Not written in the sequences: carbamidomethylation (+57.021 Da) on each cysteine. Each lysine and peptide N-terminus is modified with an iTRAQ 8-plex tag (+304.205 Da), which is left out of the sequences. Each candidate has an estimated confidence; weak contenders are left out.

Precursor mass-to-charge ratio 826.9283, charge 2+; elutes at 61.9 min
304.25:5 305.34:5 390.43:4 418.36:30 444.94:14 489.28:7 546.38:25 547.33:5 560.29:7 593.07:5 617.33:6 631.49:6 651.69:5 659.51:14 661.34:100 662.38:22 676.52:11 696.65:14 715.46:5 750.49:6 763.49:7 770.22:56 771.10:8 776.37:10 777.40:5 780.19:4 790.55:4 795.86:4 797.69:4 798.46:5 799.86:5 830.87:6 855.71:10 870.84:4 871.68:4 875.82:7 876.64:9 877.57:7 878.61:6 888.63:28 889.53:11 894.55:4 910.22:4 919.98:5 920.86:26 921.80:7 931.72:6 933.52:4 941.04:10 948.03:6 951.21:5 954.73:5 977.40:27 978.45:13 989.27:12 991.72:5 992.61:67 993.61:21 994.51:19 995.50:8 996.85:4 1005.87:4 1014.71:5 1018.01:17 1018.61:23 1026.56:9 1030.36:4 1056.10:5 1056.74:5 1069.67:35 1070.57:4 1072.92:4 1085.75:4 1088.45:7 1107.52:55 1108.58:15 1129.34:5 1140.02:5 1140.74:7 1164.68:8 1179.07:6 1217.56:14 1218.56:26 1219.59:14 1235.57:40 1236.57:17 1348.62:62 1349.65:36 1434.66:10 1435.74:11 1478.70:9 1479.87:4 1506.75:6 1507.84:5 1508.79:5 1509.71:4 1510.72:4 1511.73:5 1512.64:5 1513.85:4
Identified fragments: y2 +ER at 304.25 | y4 +GQ at 489.28 | y5 +A at 560.29 | y6 +T at 661.34 | y7 +D at 776.37 | y9 +IW(+31.99) at 1107.52 | y10 +Q at 1235.57 | b1 +L at 418.36 | b2 +Q at 546.38 | b3 +I at 659.51 | b4 +W(+31.99) at 877.57 | b5 +D at 992.61 | b7 +TA at 1164.68 | b10 +GQE at 1478.70 | y8-NH3 at 977.40 | y10-H2O at 1217.56 | y10-NH3 at 1218.56 | a1 at 390.43 | a3 at 631.49 | b2 M+1 at 547.33 | y6 M+1 at 662.38 | y7 M+1 at 777.40 | y8-NH3 M+1 at 978.45 | b5 M+1 at 993.61 | y9 M+1 at 1108.58 | y10-NH3 M+1 at 1219.59 | y10 M+1 at 1236.57 | b10 M+1 at 1479.87
Sequences that fit:
1) LQIW(+31.99)DTAGQER (prob. 80%)

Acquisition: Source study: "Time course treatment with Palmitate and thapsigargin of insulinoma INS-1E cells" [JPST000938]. The sample comes from Rattus rattus. Sample details: material: INS-1E insulinoma cells; strain: INS-1E. Proteins were cut into peptides with trypsin. The fragmentation method was CID, and the measurements were made on LTQ Orbitrap Velos. Fragment m/z values are accurate only to about 0.5.